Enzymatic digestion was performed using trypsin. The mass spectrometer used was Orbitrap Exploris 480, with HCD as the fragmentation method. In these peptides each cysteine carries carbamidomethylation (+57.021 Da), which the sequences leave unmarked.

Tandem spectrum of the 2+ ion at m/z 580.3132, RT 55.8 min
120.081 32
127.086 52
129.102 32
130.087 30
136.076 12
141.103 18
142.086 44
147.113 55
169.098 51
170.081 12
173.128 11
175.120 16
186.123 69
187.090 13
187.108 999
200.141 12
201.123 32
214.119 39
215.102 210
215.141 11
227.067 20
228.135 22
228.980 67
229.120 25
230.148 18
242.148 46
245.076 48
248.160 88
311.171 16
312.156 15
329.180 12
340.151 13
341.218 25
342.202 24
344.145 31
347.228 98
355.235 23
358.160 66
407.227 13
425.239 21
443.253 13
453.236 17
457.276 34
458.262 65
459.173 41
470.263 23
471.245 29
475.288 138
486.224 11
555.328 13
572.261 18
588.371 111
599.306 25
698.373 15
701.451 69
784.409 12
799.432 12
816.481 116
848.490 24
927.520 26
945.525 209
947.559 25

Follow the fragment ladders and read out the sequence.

The precursor at m/z 580.3132 with charge 2+ has a neutral mass of 1158.612 Da.

y ions read from the C-terminal end; the starting point is water plus a proton (19.018):
y1 147.113: +128.095 = K
y2 248.160: +101.047 = T
y3 347.228: +99.068 = V
y4 475.288: +128.060 = Q
y5 588.371: +113.083 = L/I
y6 701.451: +113.080 = L/I
y7 816.481: +115.030 = D
y8 945.525: +129.044 = E
The gap from the last y ion to the whole peptide (MH+) is 214.09, which corresponds to a gap, perhaps D + V

In the b series, reading runs from the N-terminus and begins at a proton (1.007):
b2 215.102: +214.095 = a gap, perhaps D + V
b3 344.145: +129.043 = E
b4 459.173: +115.028 = D
b5 572.261: +113.088 = L/I

The steps fix [214.095]EDLLQVTK, where a mass stands for residues that they leave open. Any L could be I.

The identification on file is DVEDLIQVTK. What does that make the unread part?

Gap 214.095 -> DV (214.095)
Total: 1158.613 Da calculated, 1158.612 Da from the precursor.

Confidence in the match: 99%
Peak annotations:
147.11: y1
248.16: y2
347.23: y3
475.29: y4
588.37: y5
701.45: y6
816.48: y7
945.53: y8
215.10: b2
344.15: b3
459.17: b4
572.26: b5
129.10: y1-H2O
130.09: y1-NH3
230.15: y2-H2O
457.28: y4-H2O
458.26: y4-NH3
927.52: y8-H2O
187.11: a2
173.13: internal-VT-CO
200.14: internal-QV-CO
201.12: internal-VT
227.07: internal-ED-H2O
228.14: internal-QV
229.12: internal-VE
242.15: internal-IQ
245.08: internal-ED
311.17: internal-QVT-H2O
329.18: internal-QVT
340.15: internal-EDL-H2O
341.22: internal-IQV
342.20: internal-DLI
355.24: internal-LIQ
358.16: internal-EDL
470.26: internal-DLIQ
471.25: internal-EDLI